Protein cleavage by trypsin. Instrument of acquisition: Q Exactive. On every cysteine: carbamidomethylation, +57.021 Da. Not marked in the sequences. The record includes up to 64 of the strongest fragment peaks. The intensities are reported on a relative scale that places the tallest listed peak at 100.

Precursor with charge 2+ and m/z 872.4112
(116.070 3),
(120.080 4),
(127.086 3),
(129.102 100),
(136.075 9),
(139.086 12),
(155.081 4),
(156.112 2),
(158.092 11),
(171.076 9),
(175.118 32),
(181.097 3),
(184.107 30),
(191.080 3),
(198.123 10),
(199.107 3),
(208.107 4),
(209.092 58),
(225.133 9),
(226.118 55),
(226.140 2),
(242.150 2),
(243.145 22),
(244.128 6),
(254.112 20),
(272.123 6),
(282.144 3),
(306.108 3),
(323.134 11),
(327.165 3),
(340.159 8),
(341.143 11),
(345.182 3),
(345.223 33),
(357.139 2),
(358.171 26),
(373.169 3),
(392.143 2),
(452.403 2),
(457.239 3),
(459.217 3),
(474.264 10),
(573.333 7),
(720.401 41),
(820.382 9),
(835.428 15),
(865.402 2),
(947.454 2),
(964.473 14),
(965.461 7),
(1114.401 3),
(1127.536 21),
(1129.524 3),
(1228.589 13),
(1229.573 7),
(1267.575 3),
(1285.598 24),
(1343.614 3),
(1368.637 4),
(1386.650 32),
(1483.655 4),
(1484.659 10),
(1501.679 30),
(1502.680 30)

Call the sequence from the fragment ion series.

The precursor is at m/z 872.4112, its charge is 2+, and its neutral mass is 1742.808 Da.

Beginning at water plus a proton (19.018), read the y ions from the C-terminus:
y1 175.118: +156.100 = R
y3 345.223: +170.105 = tentatively A + V, or G + L/I, order unknown
y4 474.264: +129.041 = E
y5 573.333: +99.069 = V
y6 720.401: +147.068 = F
y7 835.428: +115.027 = D
y8 964.473: +129.045 = E
y9 1127.536: +163.063 = Y
y10 1228.589: +101.053 = T
y11 1285.598: +57.009 = G
y12 1386.650: +101.052 = T
y13 1501.679: +115.029 = D
Gap from the last y ion to MH+: 242.14 = tentatively E + L/I, or K + N, order unknown

Starting from a proton (1.007), the b series reads from the N-terminus:
b2 243.145: +242.138 = tentatively E + L/I, or K + N, order unknown
b3 358.171: +115.026 = D
b4 459.217: +101.046 = T

What the steps support is [242.138]DTGTYEDFVE[170.105]R; they leave the rest open.

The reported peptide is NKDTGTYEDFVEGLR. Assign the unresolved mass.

NK weighs 242.138, for the gap of 242.138.
GL weighs 170.106, for the gap of 170.105.
The peptide's calculated mass is 1742.811 Da.

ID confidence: near certain
Assignments: imm F = 120.080 | imm Y = 136.075 | y1-NH3+ = 158.092 | y1+ = 175.118 | b2-H2O+ = 225.133 | b2-NH3+ = 226.118 | b2+ = 243.145 | int KD = 244.128 | b3-H2O+ = 340.159 | b3-NH3+ = 341.143 | y3+ = 345.223 | b3+ = 358.171 | int EDF = 392.143 | y4-NH3+ = 457.239 | b4+ = 459.217 | y4+ = 474.264 | y5+ = 573.333 | y6+ = 720.401 | y7+ = 835.428 | y8+ = 964.473 | y9+ = 1127.536 | y10+ = 1228.589 | y11+ = 1285.598 | y12-H2O+ = 1368.637 | y12+ = 1386.650 | y13-H2O+ = 1483.655 | y13-NH3+ = 1484.659 | y13+ = 1501.679 | y13+ isotope = 1502.680